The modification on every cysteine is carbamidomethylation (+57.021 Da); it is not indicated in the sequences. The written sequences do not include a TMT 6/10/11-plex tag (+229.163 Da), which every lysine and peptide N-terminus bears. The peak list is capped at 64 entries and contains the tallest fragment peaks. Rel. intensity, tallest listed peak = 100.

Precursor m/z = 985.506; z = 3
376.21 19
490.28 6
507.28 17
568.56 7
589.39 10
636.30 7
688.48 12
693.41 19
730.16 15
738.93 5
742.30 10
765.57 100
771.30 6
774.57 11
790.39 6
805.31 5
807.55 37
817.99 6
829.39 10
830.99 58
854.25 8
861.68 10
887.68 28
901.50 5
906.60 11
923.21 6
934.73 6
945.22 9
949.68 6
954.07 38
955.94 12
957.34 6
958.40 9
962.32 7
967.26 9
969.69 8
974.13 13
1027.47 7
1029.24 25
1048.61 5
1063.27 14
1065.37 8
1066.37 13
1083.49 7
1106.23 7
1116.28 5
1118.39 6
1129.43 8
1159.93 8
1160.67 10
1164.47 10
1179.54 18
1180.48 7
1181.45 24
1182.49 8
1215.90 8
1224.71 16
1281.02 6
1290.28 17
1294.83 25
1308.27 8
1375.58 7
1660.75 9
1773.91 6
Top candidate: FLVNACMNPVTAILDCVNGEMK, very high, 99%
Elemental formula: C122[13C]8H214N30[15N]2O37S4
Intensity explained: 58%
Bond coverage: 14 of 21
Neutral mass: 2953.496 Da
Residues whose order the peaks leave open: F1-V3, N4-C6, M7-N8, P9-V10, A12-I13
Interpreted peaks:
ion	m/z
y1	376.21
y2	507.28
b3	589.39
y3	636.30
b10^2	688.48
y4	693.41
b11-18^2	730.16
b11^2	738.93
b12-18^2	765.57
b5 or b12^2	774.57
y5	807.55
b13^2	830.99
b14^2	887.68
y6	906.60
b6	934.73
b15^2	945.22
y7	1066.37
y8-17	1164.47
b8	1179.54
b8+i	1180.48
y8	1181.45
y8+i	1182.49
y9	1294.83
b10	1375.58
b13	1660.75
b14	1773.91

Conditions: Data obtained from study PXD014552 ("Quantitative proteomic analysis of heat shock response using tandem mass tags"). Sample: Saccharomyces cerevisiae. Sample details: run type: fraction series; method: TMT 2-plex, multinotch SPS-MS3, Orbitrap Fusion; fraction: super-fraction 8. Fragment tolerance: 0.5 m/z.